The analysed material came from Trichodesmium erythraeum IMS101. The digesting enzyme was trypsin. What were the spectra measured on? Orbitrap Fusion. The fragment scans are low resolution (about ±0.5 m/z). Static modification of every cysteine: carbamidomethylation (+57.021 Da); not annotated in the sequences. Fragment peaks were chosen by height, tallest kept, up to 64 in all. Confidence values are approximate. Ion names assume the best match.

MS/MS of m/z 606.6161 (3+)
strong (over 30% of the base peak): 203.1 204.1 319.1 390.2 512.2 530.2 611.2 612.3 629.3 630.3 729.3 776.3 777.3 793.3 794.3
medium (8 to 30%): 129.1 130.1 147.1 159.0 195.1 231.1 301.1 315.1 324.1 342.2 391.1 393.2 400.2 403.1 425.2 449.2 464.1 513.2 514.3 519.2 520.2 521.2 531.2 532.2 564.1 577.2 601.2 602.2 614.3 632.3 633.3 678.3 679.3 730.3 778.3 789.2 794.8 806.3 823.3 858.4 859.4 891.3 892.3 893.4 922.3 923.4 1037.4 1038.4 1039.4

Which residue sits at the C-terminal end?
Lysine, i.e. K.

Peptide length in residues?
16 residues in total.

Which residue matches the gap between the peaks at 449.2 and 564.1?
They sit 114.9 apart, and that matches aspartate (D) (residue mass 115.0).

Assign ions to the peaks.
{"530.2": "y14 3+", "203.1": "a2", "231.1": "b2", "519.2": "y9 2+", "449.2": "y4", "1037.4": "y9", "823.3": "y7", "678.3": "y6-NH3", "806.3": "y7-NH3", "129.1": "y1-H2O", "564.1": "y5", "147.1": "y1", "794.8": "y14 2+", "1038.4": "y9 iso1"}

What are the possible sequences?
TENEGIHTIQMDSSQK (0.99)

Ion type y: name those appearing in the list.
y1, y4, y5, y7, y9 and y14.

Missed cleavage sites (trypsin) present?
No missed sites.